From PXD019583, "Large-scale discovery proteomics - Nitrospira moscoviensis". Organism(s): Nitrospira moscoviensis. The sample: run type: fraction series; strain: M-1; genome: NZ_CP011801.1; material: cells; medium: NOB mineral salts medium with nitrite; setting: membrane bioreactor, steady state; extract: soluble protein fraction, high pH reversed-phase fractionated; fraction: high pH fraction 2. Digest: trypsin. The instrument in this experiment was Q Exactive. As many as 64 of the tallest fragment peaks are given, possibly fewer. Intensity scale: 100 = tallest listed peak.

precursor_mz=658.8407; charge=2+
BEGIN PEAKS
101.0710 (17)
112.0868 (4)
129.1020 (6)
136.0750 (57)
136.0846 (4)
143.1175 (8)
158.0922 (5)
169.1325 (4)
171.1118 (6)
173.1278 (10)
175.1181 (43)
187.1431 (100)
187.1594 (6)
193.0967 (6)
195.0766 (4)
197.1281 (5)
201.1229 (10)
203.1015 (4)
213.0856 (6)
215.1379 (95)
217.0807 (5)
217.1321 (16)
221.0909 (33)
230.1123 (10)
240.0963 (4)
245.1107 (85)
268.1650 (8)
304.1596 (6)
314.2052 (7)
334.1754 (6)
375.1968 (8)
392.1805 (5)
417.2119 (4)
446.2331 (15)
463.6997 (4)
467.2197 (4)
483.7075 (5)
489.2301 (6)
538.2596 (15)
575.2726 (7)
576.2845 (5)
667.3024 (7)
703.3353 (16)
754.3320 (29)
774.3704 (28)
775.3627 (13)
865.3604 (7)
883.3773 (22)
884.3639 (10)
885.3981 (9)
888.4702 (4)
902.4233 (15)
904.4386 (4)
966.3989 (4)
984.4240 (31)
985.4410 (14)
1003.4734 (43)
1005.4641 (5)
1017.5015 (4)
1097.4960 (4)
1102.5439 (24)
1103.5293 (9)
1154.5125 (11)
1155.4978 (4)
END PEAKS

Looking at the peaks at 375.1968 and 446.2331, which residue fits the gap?
It works out to 71.0363, which fits alanine (A) (residue mass 71.0371).

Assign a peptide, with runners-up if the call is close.
TLVTQAQEAAER
P(correct): 99%
Other contenders: none

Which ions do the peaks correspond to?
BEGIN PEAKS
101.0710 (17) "imm(Q)"
112.0868 (4) "imm(R-NH3)"
129.1020 (6) "n/a"
136.0750 (57) "n/a"
136.0846 (4) "n/a"
143.1175 (8) "n/a"
158.0922 (5) "y1-NH3"
169.1325 (4) "n/a"
171.1118 (6) "n/a"
173.1278 (10) "internal VT-CO"
175.1181 (43) "y1"
187.1431 (100) "a2"
187.1594 (6) "n/a"
193.0967 (6) "n/a"
195.0766 (4) "n/a"
197.1281 (5) "b2-H2O"
201.1229 (10) "internal VT"
203.1015 (4) "n/a"
213.0856 (6) "n/a"
215.1379 (95) "b2"
217.0807 (5) "n/a"
217.1321 (16) "n/a"
221.0909 (33) "n/a"
230.1123 (10) "internal TQ"
240.0963 (4) "n/a"
245.1107 (85) "n/a"
268.1650 (8) "n/a"
304.1596 (6) "y2"
314.2052 (7) "b3"
334.1754 (6) "n/a"
375.1968 (8) "y3"
392.1805 (5) "n/a"
417.2119 (4) "n/a"
446.2331 (15) "y4"
463.6997 (4) "n/a"
467.2197 (4) "n/a"
483.7075 (5) "n/a"
489.2301 (6) "n/a"
538.2596 (15) "n/a"
575.2726 (7) "y5"
576.2845 (5) "n/a"
667.3024 (7) "n/a"
703.3353 (16) "y6"
754.3320 (29) "n/a"
774.3704 (28) "y7"
775.3627 (13) "n/a"
865.3604 (7) "n/a"
883.3773 (22) "n/a"
884.3639 (10) "n/a"
885.3981 (9) "y8-NH3"
888.4702 (4) "n/a"
902.4233 (15) "y8"
904.4386 (4) "n/a"
966.3989 (4) "n/a"
984.4240 (31) "n/a"
985.4410 (14) "n/a"
1003.4734 (43) "y9"
1005.4641 (5) "n/a"
1017.5015 (4) "n/a"
1097.4960 (4) "n/a"
1102.5439 (24) "y10"
1103.5293 (9) "n/a"
1154.5125 (11) "n/a"
1155.4978 (4) "n/a"
END PEAKS
Probable co-eluting peptide: YGLTESEAYER, 2+, precursor 659.30. Ions: 221.0909 b2, 334.1754 b3, 467.2197 y3, 538.2596 y4, 667.3024 y5, 754.3320 y6, 883.3773 y7, 984.4240 y8